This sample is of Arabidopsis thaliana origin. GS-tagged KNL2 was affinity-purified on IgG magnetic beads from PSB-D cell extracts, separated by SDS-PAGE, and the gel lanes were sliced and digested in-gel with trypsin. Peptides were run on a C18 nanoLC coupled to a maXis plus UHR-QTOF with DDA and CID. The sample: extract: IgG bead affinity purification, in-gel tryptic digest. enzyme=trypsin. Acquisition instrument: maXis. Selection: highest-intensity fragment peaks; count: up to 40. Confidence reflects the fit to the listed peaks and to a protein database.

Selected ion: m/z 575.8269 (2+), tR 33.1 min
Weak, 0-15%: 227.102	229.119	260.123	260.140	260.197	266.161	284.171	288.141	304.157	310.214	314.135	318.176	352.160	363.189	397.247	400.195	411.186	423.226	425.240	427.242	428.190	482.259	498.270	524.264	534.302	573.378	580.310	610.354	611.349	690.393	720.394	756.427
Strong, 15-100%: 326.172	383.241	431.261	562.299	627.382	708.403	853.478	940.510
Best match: IPSPEPVLGNK, very strong, 99%
PTMs: none; Elemental formula: C52H87N13O16; Monoisotopic mass: 1149.6394 Da; Explained intensity: 54%; Bonds covered: 6 of 10; Neutral mass: 1149.639 Da; Order not fixed by the main ion series: I1-P2, P6-V7, G9-K11
Peak identities:
227.10,internal PE
310.21,internal PVL
314.14,internal SPE
318.18,y3
326.17,internal EPV
411.19,internal PSPE
423.23,internal PEPV
427.24,y8++
431.26,y4
610.35,y6-NH3
627.38,y6
720.39,b7
756.43,y7
853.48,y8
940.51,y9